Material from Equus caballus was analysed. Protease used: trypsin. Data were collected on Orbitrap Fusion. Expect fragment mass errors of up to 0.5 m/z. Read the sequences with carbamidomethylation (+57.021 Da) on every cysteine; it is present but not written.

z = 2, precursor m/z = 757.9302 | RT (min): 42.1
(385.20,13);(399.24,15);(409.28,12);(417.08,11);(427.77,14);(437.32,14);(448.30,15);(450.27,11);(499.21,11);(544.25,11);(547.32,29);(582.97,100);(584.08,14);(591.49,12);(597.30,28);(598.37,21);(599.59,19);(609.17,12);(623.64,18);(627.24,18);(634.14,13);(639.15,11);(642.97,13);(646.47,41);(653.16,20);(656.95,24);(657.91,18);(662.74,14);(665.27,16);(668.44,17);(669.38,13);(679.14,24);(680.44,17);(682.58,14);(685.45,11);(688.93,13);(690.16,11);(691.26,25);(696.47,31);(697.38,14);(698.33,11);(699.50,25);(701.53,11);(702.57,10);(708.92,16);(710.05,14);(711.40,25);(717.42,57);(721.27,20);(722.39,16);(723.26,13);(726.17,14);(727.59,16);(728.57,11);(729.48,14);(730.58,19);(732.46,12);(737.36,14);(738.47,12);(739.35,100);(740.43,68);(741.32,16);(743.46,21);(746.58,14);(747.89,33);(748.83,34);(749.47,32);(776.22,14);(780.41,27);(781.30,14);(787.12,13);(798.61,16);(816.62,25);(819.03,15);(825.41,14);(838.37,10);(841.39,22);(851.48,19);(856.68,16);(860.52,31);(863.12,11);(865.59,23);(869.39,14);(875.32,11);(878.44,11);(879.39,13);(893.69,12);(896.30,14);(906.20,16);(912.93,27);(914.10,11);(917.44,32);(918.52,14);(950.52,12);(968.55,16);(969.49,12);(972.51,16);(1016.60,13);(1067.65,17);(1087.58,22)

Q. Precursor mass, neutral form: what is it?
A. Evaluating 2 × (m/z − 1.00728) gives 1513.846 Da.

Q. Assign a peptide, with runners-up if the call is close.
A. SLVQAVTVAVVDGTR - near certain

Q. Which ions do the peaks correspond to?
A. 448.30 [y4] | 499.21 [b5] | 547.32 [y5] | 646.47 [y6] | 699.50 [b7] | 717.42 [y7] | 748.83 [precursor-H2O++] | 816.62 [y8] | 851.48 [b9-H2O] | 917.44 [y9] | 918.52 [y9 isotope] | 968.55 [b10] | 969.49 [b10 isotope] | 1016.60 [y10] | 1067.65 [b11] | 1087.58 [y11]

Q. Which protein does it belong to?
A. A-kinase anchoring protein 12 (AKAP12, A0A3Q2H659), residues 858 to 872.